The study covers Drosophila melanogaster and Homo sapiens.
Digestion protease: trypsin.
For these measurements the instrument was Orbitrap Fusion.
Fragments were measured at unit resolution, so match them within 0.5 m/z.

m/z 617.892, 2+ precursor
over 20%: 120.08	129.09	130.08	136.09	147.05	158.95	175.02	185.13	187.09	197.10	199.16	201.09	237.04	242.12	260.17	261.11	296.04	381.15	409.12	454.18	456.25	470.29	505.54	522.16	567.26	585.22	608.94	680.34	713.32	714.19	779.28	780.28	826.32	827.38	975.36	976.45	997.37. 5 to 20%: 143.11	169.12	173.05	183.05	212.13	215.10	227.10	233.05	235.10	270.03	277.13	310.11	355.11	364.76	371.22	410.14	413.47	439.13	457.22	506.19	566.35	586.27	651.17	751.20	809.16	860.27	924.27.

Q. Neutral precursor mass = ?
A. M = (m/z − 1.00728) × 2 = 1233.769 Da.

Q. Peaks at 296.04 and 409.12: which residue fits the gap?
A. Gap of 113.08 observed, consistent with residue mass 113.08 for leucine or isoleucine (L/I).

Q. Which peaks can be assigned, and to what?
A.
y1: 147.05
y2: 260.17
y4: 456.25
y5: 585.22
y6: 713.32
y7: 826.32
y8²⁺: 470.29
b3: 296.04
b4: 409.12
b5: 522.16
b7: 779.28
b9: 975.36
y1-H2O: 129.09
y2-H2O: 242.12
a2: 197.10
precursor-H2O²⁺: 608.94
b4+i: 410.14
y4+i: 457.22
y5+i: 586.27
y6+i: 714.19
b7+i: 780.28
y7+i: 827.38
b9+i: 976.45

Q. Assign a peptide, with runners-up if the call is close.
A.
#1 (-17.03)-QIALLKEPVIK | 0.99

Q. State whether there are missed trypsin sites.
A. The missed-cleavage count is 1, with no cut after K6.

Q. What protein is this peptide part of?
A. Dynamin (shi, P27619, Drosophila melanogaster), residues 412 to 422.

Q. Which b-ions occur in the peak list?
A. b3, b4, b5, b7 and b9.